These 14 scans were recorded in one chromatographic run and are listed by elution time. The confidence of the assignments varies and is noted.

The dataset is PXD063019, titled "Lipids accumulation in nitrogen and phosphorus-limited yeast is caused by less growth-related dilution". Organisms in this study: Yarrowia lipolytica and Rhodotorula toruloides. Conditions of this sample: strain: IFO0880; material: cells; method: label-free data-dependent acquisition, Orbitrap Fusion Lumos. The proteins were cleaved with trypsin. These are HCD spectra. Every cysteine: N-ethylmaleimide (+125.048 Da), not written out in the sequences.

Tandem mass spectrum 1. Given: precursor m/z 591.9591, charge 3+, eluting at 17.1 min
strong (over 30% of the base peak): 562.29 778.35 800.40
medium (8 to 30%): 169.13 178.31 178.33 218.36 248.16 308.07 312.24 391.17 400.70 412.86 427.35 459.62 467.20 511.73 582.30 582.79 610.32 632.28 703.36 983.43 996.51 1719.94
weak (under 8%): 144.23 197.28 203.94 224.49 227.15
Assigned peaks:
y7 703.36
y8 800.40
y8++ 400.70
y10 996.51
b7 778.35
b6-H2O 632.28
Shortlist: {"TRASM[+15.9949]SQPVPGTQANGR": "60%"}

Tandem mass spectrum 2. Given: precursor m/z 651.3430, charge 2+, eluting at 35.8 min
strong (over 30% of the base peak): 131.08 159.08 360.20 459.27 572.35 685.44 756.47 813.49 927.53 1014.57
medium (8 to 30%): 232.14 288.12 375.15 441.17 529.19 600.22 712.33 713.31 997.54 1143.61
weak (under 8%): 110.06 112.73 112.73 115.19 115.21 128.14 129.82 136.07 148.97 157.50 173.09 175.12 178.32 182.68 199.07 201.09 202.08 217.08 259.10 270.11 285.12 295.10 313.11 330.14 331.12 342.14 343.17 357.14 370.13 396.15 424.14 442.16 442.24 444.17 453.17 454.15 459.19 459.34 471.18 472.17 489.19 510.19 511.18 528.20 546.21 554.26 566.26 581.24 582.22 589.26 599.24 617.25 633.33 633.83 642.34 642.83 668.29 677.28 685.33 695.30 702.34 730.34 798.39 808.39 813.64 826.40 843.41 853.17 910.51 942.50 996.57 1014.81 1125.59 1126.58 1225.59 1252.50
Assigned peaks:
y1 175.12
y2 232.14
y3 360.20
y4 459.27
y5 572.35
y6 685.44
y7 756.47
y8 813.49
y9 927.53
y10 1014.57
y11 1143.61
b2 159.08
b3 288.12
b4 375.15
b5 489.19
b6 546.21
b7 617.25
b8 730.34
b10 942.50
y3-NH3 343.17
y4-NH3 442.24
y9-NH3 910.51
y10-NH3 997.54
y11-H2O 1125.59
y11-NH3 1126.58
b3-H2O 270.11
b4-H2O 357.14
b5-H2O 471.18
b5-NH3 472.17
b6-H2O 528.20
b6-NH3 529.19
b7-H2O 599.24
b7-NH3 600.22
b8-H2O 712.33
b8-NH3 713.31
b9-NH3 826.40
a2 131.08
a7 589.26
a8 702.34
prec-H2O++ 642.34
prec-NH3++ 642.83
internal AE-CO 173.09
internal ES-H2O 199.07
internal AE 201.09
internal SN 202.08
internal ES 217.08
internal SNG 259.10
internal ESN-H2O 313.11
internal ESN 331.12
Shortlist: {"SAESNGALIVQGR": "99%"}
Monoisotopic mass: 1300.6735 Da
Mass error: -1.6 ppm
Explained intensity: 87%
Protein's organism: Rhodotorula toruloides

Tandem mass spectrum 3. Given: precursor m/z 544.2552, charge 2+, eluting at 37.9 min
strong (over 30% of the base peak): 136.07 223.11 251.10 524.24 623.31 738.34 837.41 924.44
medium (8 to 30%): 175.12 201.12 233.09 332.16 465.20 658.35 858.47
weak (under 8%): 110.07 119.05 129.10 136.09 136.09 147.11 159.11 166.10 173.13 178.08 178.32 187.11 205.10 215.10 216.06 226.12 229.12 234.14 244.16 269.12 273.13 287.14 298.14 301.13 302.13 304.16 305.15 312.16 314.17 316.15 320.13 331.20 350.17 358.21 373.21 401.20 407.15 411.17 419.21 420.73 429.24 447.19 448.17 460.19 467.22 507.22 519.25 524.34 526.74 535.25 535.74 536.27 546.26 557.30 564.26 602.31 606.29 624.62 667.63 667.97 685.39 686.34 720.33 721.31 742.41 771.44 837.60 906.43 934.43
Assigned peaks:
y1 175.12
y2 304.16
y3 467.22
y4 524.24
y5 623.31
y5++ 312.16
y6 738.34
y7 837.41
y7++ 419.21
y8 924.44
b2 251.10
b3 350.17
b4 465.20
b5 564.26
y2-NH3 287.14
y4-NH3 507.22
y5-NH3 606.29
y6-H2O 720.33
y6-NH3 721.31
y8-H2O 906.43
b2-H2O 233.09
b3-H2O 332.16
b4-H2O 447.19
b5-H2O 546.26
a2 223.11
a5 536.27
prec-H2O++ 535.25
prec-NH3++ 535.74
internal SV-CO 159.11
internal SV 187.11
internal VD 215.10
internal SVD 302.13
internal VDV 314.17
internal SVDV 401.20
Imm-Y 136.07
Shortlist: {"YSVDVGYER": "99%"}
Monoisotopic mass: 1086.4982 Da
Mass error: -2.2 ppm
Explained intensity: 85%
Looks chimeric with: DLSITQANPK (2+, m/z 543.79): y1 147.11, b2 229.12, y2 244.16, b3 316.15, y3 358.21, y4 429.24, y5 557.30, y6 658.35, y7 771.44, y8 858.47

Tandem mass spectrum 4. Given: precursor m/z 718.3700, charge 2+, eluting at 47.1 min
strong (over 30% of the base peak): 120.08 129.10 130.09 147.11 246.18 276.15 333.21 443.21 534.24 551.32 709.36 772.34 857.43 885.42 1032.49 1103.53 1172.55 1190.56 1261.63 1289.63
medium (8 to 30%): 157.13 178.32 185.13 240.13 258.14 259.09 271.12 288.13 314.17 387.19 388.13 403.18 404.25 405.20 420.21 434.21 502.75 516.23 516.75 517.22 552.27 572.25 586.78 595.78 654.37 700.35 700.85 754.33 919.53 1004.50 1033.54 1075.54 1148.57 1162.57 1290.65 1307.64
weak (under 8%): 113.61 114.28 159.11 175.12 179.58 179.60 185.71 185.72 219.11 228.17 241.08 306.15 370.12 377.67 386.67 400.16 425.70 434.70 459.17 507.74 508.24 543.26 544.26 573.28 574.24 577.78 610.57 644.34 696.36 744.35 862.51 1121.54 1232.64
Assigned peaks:
y1 147.11
y2 246.18
y3 333.21
y4 404.25
y5 551.32
y8 862.51
y9 919.53
b3 403.18
b4 517.22
b5 574.24
b7 772.34
b7++ 386.67
b8 885.42
b8++ 443.21
b9 1032.49
b9++ 516.75
b10 1103.53
b10++ 552.27
b11 1190.56
b11++ 595.78
b12 1289.63
y1-H2O 129.10
y1-NH3 130.09
y2-H2O 228.17
y12-NH3++ 644.34
b2-NH3 271.12
b7-H2O 754.33
b7-H2O++ 377.67
b8-H2O++ 434.21
b8-NH3++ 434.70
b9-H2O++ 507.74
b9-NH3++ 508.24
b10-H2O++ 543.26
b11-H2O 1172.55
b11-H2O++ 586.78
a7 744.35
a8 857.43
a9 1004.50
a10 1075.54
a11 1162.57
a12 1261.63
prec-H2O++ 709.36
internal FA 219.11
internal ASV-H2O 240.13
internal ASV 258.14
Imm-F 120.08
Shortlist: {"MRDNGPTIFASVK": "99%"}
Monoisotopic mass: 1434.7289 Da
Mass error: -2.4 ppm
Explained intensity: 71%

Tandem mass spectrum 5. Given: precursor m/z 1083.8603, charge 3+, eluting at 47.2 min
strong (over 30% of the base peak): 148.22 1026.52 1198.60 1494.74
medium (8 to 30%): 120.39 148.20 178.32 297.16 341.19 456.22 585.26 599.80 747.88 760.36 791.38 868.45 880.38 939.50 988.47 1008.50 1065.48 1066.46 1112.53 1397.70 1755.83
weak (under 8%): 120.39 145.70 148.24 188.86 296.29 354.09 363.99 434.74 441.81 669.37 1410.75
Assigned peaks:
y7 760.36
y9 988.47
y11 1198.60
y11++ 599.80
y13 1397.70
y14 1494.74
y14++ 747.88
y22++ 1112.53
b6 669.37
b8 868.45
b8++ 434.74
b9 939.50
b10 1026.52
b16++ 791.38
b18 1755.83
internal PAQ 297.16
Shortlist: {"RIAEAQQAASPSAENGSSPAQPIDLDQAEAAR": "90%"}
Monoisotopic mass: 3248.5658 Da
Mass error: -2.1 ppm
Explained intensity: 60%

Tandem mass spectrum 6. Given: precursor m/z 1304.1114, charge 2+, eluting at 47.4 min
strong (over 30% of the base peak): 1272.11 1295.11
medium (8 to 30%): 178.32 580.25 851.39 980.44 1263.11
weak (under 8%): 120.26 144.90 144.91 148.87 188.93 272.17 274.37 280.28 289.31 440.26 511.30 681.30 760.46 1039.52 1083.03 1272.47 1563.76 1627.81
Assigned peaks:
y2 272.17
y4 440.26
y5 511.30
y11 1039.52
y17 1627.81
y22++ 1083.03
b5 580.25
b6 681.30
b8 851.39
b9 980.44
prec-CH4SO++ 1272.11
prec-H2O++ 1295.11
Shortlist: {"[+42.0106]-TQNGHTGLEGPM[+15.9949]SSLNVNGGSAPAPR": "90%"}
Monoisotopic mass: 2606.2143 Da
Mass error: -2.3 ppm
Explained intensity: 73%
Protein's organism: Rhodotorula toruloides

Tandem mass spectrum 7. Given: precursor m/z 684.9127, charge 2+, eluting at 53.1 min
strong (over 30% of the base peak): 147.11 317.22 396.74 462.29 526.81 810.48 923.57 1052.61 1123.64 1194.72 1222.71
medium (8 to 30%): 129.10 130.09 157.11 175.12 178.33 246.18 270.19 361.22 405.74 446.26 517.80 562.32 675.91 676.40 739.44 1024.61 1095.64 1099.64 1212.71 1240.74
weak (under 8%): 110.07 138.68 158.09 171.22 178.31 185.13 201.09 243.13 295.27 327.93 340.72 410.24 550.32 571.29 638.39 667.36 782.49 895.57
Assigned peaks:
y1 147.11
y2 246.18
y3 317.22
y4 446.26
y11 1099.64
y11++ 550.32
y12 1212.71
b2 270.19
b6 638.39
b7 739.44
b8 810.48
b8++ 405.74
b9 923.57
b9++ 462.29
b10 1052.61
b10++ 526.81
b11 1123.64
b11++ 562.32
b12 1222.71
y1-H2O 129.10
y1-NH3 130.09
b7-H2O++ 361.22
b8-H2O++ 396.74
b10-H2O++ 517.80
a8 782.49
a9 895.57
a10 1024.61
a12 1194.72
prec-H2O++ 675.91
prec-NH3++ 676.40
internal AI 185.13
internal EA 201.09
internal IE 243.13
Shortlist: {"RLPGTITAIEAVK": "99%"}
Monoisotopic mass: 1367.8136 Da
Mass error: -2.0 ppm
Explained intensity: 89%

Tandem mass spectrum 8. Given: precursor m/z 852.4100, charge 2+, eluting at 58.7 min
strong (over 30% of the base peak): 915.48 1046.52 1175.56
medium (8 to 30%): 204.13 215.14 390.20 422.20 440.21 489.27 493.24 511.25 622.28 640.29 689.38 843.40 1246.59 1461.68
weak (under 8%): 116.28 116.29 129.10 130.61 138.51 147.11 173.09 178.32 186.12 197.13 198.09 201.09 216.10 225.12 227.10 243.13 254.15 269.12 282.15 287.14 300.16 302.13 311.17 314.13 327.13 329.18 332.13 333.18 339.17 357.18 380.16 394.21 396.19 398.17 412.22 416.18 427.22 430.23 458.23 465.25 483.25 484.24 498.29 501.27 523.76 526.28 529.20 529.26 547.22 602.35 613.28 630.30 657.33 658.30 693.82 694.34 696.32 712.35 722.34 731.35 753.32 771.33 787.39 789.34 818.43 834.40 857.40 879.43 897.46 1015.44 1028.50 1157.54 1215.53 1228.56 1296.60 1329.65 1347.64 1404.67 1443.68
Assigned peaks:
y1 147.11
y2 204.13
y3 333.18
y4 390.20
y5 489.27
y6 602.35
y7 689.38
y8 818.43
y9 915.48
y10 1046.52
y10++ 523.76
y11 1175.56
y12 1246.59
y13 1347.64
y14 1404.67
y15 1461.68
y15++ 731.35
b2 243.13
b3 300.16
b4 357.18
b5 458.23
b6 529.26
b7 658.30
b8 789.34
b10 1015.44
y1-H2O 129.10
y2-H2O 186.12
y9-H2O 897.46
y10-H2O 1028.50
y11-H2O 1157.54
y13-H2O 1329.65
y14-H2O++ 693.82
y15-H2O 1443.68
y15-H2O++ 722.34
b2-H2O 225.12
b3-H2O 282.15
b4-H2O 339.17
b5-H2O 440.21
b6-H2O 511.25
b7-H2O 640.29
b8-H2O 771.33
b13-H2O 1296.60
a2 215.14
a4 329.18
a5 430.23
a6 501.27
prec-H2O++ 843.40
internal TA 173.09
internal GGT-H2O 198.09
internal AE 201.09
internal GGT 216.10
internal PE 227.10
internal GGTA 287.14
internal TAE 302.13
internal PES 314.13
internal AEM 332.13
internal PESL 427.22
internal PESLV 526.28
Shortlist: {"ELGGTAEMPESLVGEGK": "99%"}
Monoisotopic mass: 1702.8084 Da
Mass error: -1.7 ppm
Explained intensity: 81%

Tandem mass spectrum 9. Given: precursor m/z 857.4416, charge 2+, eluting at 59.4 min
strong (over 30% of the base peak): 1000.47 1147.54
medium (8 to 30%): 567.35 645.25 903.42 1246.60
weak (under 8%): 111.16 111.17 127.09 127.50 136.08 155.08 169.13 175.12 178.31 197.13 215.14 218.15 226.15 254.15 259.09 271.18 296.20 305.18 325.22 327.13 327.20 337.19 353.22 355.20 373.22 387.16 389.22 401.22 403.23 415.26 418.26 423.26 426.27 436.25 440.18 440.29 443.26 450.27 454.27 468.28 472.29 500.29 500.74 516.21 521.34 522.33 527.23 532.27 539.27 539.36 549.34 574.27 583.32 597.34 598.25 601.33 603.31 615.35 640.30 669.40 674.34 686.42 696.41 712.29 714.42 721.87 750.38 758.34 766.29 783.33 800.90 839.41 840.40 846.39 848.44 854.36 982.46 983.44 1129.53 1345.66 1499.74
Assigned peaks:
y2 218.15
y4 403.23
y5 532.27
y6 603.31
y7 674.34
y9 846.39
y10 903.42
y11 1000.47
y11++ 500.74
y12 1147.54
y12++ 574.27
y13 1246.60
y14 1345.66
y15++ 721.87
y16 1499.74
y16++ 750.38
y17++ 800.90
b2 215.14
b5 468.28
b6 567.35
b7 714.42
y3-H2O 271.18
y11-H2O 982.46
y11-NH3 983.44
y12-H2O 1129.53
b2-H2O 197.13
b3-H2O 254.15
b5-H2O 450.27
b6-H2O 549.34
b7-H2O 696.41
a5 440.29
a6 539.36
a7 686.42
prec-H2O++ 848.44
internal GP-CO 127.09
internal GP 155.08
internal PVV 296.20
internal PGGD 327.13
internal GPVV 353.22
internal TGPV 355.20
internal VFPG 401.22
internal PVVF 443.26
internal PVVFPG 597.34
Shortlist: {"LTGPVVFPGGDAAENAAK": "99%"}
Monoisotopic mass: 1712.8733 Da
Mass error: -2.7 ppm
Explained intensity: 74%

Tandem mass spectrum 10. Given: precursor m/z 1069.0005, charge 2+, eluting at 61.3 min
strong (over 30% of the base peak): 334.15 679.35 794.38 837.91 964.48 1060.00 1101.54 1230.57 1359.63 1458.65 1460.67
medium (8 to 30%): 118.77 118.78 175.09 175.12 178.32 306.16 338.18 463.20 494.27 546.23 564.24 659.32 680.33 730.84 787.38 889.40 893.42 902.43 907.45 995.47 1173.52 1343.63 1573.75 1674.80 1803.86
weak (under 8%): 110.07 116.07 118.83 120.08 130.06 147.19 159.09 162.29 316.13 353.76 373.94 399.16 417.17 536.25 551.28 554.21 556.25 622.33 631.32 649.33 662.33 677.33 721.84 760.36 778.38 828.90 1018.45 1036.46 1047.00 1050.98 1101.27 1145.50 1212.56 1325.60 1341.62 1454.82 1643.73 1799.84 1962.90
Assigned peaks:
y1 175.12
y2 338.18
y4 494.27
y5 622.33
y6 679.35
y7 794.38
y8 907.45
y9 964.48
y10 1101.54
y10++ 551.28
y11 1230.57
y12 1359.63
y13 1460.67
y13++ 730.84
y14 1573.75
y14++ 787.38
y15 1674.80
y15++ 837.91
y16 1803.86
y16++ 902.43
y17++ 995.47
b2 334.15
b3 463.20
b4 564.24
b5 677.33
b6 778.38
b8 1036.46
b9 1173.52
b11 1343.63
b12 1458.65
b14 1643.73
b17 1962.90
y12-H2O 1341.62
y13-H2O++ 721.84
y15-H2O++ 828.90
y16-H2O++ 893.42
b4-H2O 546.23
b5-H2O 659.32
b6-H2O 760.36
b7-H2O 889.40
b8-H2O 1018.45
a2 306.16
a4 536.25
a5 649.33
prec-H2O++ 1060.00
internal WE 316.13
internal WET-H2O 399.16
internal WET 417.17
Imm-H 110.07
Imm-F 120.08
Imm-W 159.09
Shortlist: {"FWETITEEHGIDGQGVYR": "99%"}
Monoisotopic mass: 2135.9912 Da
Mass error: -2.2 ppm
Explained intensity: 88%

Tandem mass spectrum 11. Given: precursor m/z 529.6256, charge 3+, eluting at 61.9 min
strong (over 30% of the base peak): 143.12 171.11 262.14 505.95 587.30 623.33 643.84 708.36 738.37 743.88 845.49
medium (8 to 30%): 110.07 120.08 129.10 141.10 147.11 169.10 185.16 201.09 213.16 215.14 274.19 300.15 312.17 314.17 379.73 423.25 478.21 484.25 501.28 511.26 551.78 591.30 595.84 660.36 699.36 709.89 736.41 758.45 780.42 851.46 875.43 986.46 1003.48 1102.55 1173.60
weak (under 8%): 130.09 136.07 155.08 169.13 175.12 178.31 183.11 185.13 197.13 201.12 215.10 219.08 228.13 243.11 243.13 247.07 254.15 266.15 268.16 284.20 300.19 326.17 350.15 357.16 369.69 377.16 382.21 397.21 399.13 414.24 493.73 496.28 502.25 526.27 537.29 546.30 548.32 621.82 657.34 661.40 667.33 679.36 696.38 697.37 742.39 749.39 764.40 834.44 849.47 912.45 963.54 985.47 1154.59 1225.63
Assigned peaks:
y1 175.12
y2 274.19
y4 526.27
y5 623.33
y5++ 312.17
y6 736.41
y8 963.54
y9++ 546.30
y10++ 595.84
y11++ 660.36
y12++ 709.89
y13+++ 505.95
b2 169.10
b3 268.16
b4 397.21
b5 496.28
b7 738.37
b8 851.46
b12++ 657.34
y9-H2O++ 537.29
b8-NH3 834.44
a2 141.10
internal PVE 326.17
Imm-H 110.07
Shortlist: {"APVEVQNLLPHDVR": "99%"}
Monoisotopic mass: 1585.8576 Da
Mass error: -1.7 ppm
Explained intensity: 29%
Looks chimeric with: VAELAVQHFITDDK (3+, m/z 529.28): y1 147.11, b2 171.11, y2 262.14, b3 300.15, y3 377.16, y4 478.21, y5 591.30, y7 875.43, y8 1003.48, y9 1102.55

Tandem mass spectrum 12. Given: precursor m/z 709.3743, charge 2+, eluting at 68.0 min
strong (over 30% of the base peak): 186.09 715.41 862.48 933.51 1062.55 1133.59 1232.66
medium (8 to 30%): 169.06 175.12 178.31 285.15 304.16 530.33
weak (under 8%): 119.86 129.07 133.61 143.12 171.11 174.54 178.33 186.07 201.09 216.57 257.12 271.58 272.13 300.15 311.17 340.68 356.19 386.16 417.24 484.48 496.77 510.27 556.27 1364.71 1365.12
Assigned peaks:
y1 175.12
y2 304.16
y3 417.24
y4 530.33
y6 715.41
y7 862.48
y8 933.51
y9 1062.55
y10 1133.59
y11 1232.66
b2 186.09
b3 285.15
b4 356.19
b6 556.27
b2-NH3 169.06
internal VA-CO 143.12
internal VA 171.11
internal AE 201.09
internal VAE 300.15
Shortlist: {"GQVAEAFGQLIER": "99%"}
Monoisotopic mass: 1416.7361 Da
Mass error: -1.5 ppm
Explained intensity: 86%

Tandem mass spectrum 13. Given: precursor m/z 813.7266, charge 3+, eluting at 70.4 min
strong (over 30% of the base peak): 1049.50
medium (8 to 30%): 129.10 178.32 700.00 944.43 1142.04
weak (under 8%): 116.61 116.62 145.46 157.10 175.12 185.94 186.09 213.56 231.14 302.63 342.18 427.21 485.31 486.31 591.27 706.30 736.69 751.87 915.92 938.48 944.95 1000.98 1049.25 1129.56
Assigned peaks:
y1 175.12
y5 591.27
y6 706.30
y15++ 915.92
y16++ 944.43
y17++ 1000.98
y18++ 1049.50
y20++ 1142.04
b2 157.10
b4 342.18
a2 129.10
internal GQ 186.09
Shortlist: {"GVGQPLGGWRPAWELEDESAER": "90%"}
Monoisotopic mass: 2438.1615 Da
Mass error: -1.4 ppm
Explained intensity: 71%

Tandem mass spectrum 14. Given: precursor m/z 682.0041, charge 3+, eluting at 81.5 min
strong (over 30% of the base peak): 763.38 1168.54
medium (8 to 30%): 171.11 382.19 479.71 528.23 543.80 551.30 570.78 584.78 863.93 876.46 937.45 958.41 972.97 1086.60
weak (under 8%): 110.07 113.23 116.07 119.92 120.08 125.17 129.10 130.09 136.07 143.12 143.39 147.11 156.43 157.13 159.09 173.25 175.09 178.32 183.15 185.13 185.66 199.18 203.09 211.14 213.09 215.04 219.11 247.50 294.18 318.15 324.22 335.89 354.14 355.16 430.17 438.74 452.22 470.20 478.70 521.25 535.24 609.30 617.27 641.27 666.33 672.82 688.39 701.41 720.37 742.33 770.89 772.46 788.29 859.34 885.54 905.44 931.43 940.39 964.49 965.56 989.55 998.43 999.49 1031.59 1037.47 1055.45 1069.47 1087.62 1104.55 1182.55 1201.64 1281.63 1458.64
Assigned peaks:
y1 147.11
y2 294.18
y4 551.30
y5 666.33
y6 763.38
y6++ 382.19
y7 876.46
y7++ 438.74
y8 989.55
y9 1086.60
y9++ 543.80
y10 1201.64
y12++ 720.37
y13++ 770.89
y14++ 863.93
y15++ 937.45
y16++ 972.97
b2 171.11
b3 318.15
b6 742.33
b8 958.41
b8++ 479.71
b9 1055.45
b9++ 528.23
b10 1168.54
b10++ 584.78
b11 1281.63
y1-H2O 129.10
y1-NH3 130.09
b8-H2O 940.39
a2 143.12
internal PL-CO 183.15
internal PL 211.14
internal DP 213.09
internal AF 219.11
internal HTD 354.14
internal PDWA 470.20
internal PDWAF 617.27
Imm-H 110.07
Imm-F 120.08
Imm-W 159.09
Shortlist: {"VAM[+15.9949]WTHTDPLLPDWAFK": "99%"}
Monoisotopic mass: 2042.9924 Da
Mass error: -1.0 ppm
Explained intensity: 74%